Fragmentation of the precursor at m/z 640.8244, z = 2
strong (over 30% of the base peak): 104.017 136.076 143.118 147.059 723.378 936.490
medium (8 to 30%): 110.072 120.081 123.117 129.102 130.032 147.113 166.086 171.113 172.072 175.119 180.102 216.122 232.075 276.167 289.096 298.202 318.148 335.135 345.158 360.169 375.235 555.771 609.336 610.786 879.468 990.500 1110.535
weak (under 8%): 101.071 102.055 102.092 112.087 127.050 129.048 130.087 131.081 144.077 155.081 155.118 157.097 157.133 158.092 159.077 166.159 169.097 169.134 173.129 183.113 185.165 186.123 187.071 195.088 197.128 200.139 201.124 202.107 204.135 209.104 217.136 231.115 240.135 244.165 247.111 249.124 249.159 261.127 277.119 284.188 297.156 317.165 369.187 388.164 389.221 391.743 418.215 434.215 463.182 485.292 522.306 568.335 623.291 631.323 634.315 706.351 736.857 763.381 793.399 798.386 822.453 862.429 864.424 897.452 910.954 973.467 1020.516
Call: GLC(pam)GGVNSFVTR (confidence 0.90)
Chemical formula: C54H89N17O17S; Theoretical neutral mass: 1279.6343 Da; Matched intensity: 34%; Backbone bonds with an ion: 10 of 11; Precursor neutral mass: 1279.634 Da
Identified fragments: y(9) (936.49), a(2) (143.12), y(6) (723.38), y(1) (175.12), imm F (120.08), y(8) (879.47), b(2) (171.11), internal C(pam)GG (289.10), y(10) (1110.54), y(2) (276.17), y(5) (609.34), y(10)^2 (555.77), b(3) (345.16), y(3) (375.24), y(7) (822.45), y(4) (522.31), internal C(pam)GGV (388.16), y(1)-NH3 (158.09), imm R-NH3 (112.09), a(3) (317.17), y(6)-NH3 (706.35)

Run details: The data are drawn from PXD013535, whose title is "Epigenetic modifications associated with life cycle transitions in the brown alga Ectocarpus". Sample species: Ectocarpus siliculosus. Protein digestion was performed with trypsin. Data were collected with HCD fragmentation on Q Exactive HF-X.